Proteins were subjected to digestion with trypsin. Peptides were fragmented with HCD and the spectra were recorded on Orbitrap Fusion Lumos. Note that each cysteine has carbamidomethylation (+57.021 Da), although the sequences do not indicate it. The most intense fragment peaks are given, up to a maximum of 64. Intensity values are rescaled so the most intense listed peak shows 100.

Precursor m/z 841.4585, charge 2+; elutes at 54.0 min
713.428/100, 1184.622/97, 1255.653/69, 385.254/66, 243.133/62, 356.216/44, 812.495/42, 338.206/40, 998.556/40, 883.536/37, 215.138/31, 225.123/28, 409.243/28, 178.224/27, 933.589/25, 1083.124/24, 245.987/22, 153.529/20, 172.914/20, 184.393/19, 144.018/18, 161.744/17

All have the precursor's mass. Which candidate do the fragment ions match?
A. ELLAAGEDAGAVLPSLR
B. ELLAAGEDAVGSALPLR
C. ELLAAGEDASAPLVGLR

The answer is B, ELLAAGEDAVGSALPLR. Count the b and y ions that match: 7 for A, 9 for B and 7 for C.

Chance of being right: 0.99
Peaks accounted for:
- 215.138: a2
- 225.123: b2-H2O
- 243.133: b2
- 338.206: b3-H2O
- 356.216: b3
- 385.254: y3
- 409.243: b4-H2O
- 713.428: y7
- 812.495: y8
- 883.536: y9
- 998.556: y10
- 1184.622: y12
- 1255.653: y13